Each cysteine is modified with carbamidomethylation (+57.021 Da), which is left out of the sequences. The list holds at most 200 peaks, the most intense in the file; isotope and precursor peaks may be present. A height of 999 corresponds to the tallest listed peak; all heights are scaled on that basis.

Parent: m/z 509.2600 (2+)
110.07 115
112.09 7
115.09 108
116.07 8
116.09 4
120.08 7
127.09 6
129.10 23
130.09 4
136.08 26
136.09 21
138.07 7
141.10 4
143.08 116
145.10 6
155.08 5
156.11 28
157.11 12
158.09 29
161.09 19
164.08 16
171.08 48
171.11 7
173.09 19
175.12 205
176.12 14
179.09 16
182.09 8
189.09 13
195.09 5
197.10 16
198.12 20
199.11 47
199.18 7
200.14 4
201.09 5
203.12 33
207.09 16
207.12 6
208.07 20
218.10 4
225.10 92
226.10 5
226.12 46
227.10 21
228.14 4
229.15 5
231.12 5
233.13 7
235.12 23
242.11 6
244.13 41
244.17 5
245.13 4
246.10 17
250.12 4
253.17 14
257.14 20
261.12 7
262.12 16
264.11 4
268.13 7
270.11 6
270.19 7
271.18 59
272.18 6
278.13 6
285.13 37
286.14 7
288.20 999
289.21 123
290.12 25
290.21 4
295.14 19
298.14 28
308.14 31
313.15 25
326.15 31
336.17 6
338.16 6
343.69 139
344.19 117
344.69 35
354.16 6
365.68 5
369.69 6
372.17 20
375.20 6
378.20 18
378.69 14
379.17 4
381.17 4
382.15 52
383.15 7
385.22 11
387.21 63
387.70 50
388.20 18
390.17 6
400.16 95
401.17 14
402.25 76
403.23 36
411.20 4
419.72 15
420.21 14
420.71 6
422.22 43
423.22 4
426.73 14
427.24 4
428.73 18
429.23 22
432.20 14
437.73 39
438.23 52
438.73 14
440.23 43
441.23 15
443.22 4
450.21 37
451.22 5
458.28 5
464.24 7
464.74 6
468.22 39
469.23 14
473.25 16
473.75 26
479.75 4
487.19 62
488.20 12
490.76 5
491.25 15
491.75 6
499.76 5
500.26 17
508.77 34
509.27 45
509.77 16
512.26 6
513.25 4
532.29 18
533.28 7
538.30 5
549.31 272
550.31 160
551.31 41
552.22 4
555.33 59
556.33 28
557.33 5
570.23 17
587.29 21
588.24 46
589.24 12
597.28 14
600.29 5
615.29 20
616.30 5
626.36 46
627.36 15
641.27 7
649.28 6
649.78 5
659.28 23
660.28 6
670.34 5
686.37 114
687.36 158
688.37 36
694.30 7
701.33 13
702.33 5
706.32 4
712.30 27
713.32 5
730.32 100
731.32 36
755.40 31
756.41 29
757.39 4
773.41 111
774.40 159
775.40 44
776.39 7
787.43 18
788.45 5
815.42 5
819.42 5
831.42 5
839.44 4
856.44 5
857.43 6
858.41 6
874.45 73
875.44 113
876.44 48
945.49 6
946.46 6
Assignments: 175.12 -> y1 +R, 288.20 -> y2 +I, 403.23 -> y3 +N[+0.9840], 550.31 -> y4 +F, 687.36 -> y5 +H, 344.19 -> y5++, 774.40 -> y6 +S, 387.70 -> y6++, 875.44 -> y7 +T, 438.23 -> y7++, 946.46 -> y8 +A, 473.75 -> y8++, 143.08 -> b2 +AA, 244.13 -> b3 +T, 468.22 -> b5 +SH, 615.29 -> b6 +F, 730.32 -> b7 +N[+0.9840], 157.11 -> y1-H2O, 158.09 -> y1-NH3, 270.19 -> y2-H2O, 271.18 -> y2-NH3, 385.22 -> y3-H2O, 532.29 -> y4-H2O, 533.28 -> y4-NH3, 670.34 -> y5-NH3, 378.69 -> y6-H2O++, 857.43 -> y7-H2O, 858.41 -> y7-NH3, 429.23 -> y7-H2O++, 226.12 -> b3-H2O, 313.15 -> b4-H2O, 450.21 -> b5-H2O, 597.28 -> b6-H2O, 712.30 -> b7-H2O, 115.09 -> a2, 440.23 -> a5, 702.33 -> a7, 500.26 -> precursor-H2O++, 145.10 -> int. AT-CO, 155.08 -> int. AT-H2O, 161.09 -> int. TS-CO, 171.08 -> int. TS-H2O, 173.09 -> int. AT, 189.09 -> int. TS, 197.10 -> int. SH-CO, 207.09 -> int. SH-H2O, 225.10 -> int. SH, 308.14 -> int. TSH-H2O, 326.15 -> int. TSH, 354.16 -> int. SHF-H2O, 372.17 -> int. SHF, 400.16 -> int. HFN[+0.9840], 487.19 -> int. SHFN[+0.9840], 513.25 -> int. HFN[+0.9840]I, 110.07 -> H immonium, 112.09 -> R-NH3 immonium, 120.08 -> F immonium, 116.09 -> a2 M+1, 176.12 -> y1 M+1, 226.10 -> int. SH M+1, 245.13 -> b3 M+1, 289.21 -> y2 M+1, 290.21 -> y2 M+2, 344.69 -> y5++ M+1, 388.20 -> y6++ M+1, 401.17 -> int. HFN[+0.9840] M+1, 438.73 -> y7++ M+1, 441.23 -> a5 M+1, 451.22 -> b5-H2O M+1, 488.20 -> int. SHFN[+0.9840] M+1, 551.31 -> y4 M+1, 616.30 -> b6 M+1, 688.37 -> y5 M+1, 731.32 -> b7 M+1, 775.40 -> y6 M+1, 876.44 -> y7 M+1
Best match: AATSHFN[+0.9840]IR
Confidence in the match: 99%
Alternative assignments: none close
Modified residues: deamidation on N7
Formula: C44H68N14O14
Calculated monoisotopic mass: 1016.5039 Da
Error: +1.5 ppm
Cleavages seen: 8 of 8
From protein: N-acetylgalactosamine kinase (GALK2, Q01415)
Order not shown by the fragments: none

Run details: The biological source of the sample is Homo sapiens. The protein sample was treated with trypsin for digestion. Spectra were acquired by HCD fragmentation.